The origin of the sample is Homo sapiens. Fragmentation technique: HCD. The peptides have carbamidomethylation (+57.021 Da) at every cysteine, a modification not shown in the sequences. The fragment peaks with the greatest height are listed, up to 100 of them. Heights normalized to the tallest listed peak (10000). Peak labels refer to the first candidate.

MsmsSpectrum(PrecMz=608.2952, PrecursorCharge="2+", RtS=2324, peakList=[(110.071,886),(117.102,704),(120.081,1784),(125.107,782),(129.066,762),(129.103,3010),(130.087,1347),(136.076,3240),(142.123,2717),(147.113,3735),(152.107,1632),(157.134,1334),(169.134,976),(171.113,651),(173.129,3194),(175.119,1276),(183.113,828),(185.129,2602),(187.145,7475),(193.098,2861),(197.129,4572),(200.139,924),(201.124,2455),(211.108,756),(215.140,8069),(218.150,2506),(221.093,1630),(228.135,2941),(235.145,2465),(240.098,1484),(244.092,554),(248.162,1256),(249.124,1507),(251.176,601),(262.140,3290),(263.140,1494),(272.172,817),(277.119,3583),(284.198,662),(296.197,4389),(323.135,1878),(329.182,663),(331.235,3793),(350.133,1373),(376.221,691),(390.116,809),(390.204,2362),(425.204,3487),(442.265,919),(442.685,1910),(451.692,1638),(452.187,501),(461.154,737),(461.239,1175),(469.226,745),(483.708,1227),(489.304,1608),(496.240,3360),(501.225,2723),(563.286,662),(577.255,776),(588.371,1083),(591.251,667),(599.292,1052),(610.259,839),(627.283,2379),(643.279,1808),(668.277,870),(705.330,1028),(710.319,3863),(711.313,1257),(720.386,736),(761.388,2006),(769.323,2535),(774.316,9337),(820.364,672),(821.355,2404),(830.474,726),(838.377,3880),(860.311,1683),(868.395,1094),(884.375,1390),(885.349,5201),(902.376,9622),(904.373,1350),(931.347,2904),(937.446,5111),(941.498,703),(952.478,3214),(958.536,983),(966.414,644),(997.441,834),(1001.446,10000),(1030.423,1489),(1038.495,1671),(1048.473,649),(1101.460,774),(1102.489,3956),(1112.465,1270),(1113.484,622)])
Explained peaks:
129.103 y1-H2O
130.087 y1-NH3
136.076 immonium Y
147.113 y1
173.129 TV-CO internal
183.113 TV-H2O internal
187.145 a2
197.129 b2-H2O
200.139 VQ-CO internal
201.124 TV internal
215.140 b2
228.135 VQ internal
262.140 y2
296.197 b3-H2O
329.182 TVQ internal
350.133 AYD internal
425.204 y3
442.265 b4
442.685 y7-H2O(2+)
451.692 y7(2+)
469.226 y8-CH4SO(2+)
496.240 y4
501.225 y8(2+)
599.292 precursor-H2O(2+)
610.259 y5-NH3
627.283 y5
710.319 y6-CH4SO
774.316 y6
838.377 y7-CH4SO
885.349 y7-NH3
902.376 y7
937.446 y8-CH4SO
1001.446 y8
1038.495 y9-CH4SO
1102.489 y9
Putative IDs:
#1 LTVQM(ox)MAYDK (possible, 60%)
#2 LTVQMM(ox)AYDK (possible, 40%)
Protein: Voltage-dependent L-type calcium channel subunit beta-3 (CACNB3, P54284) | Neutral mass: 1214.576 Da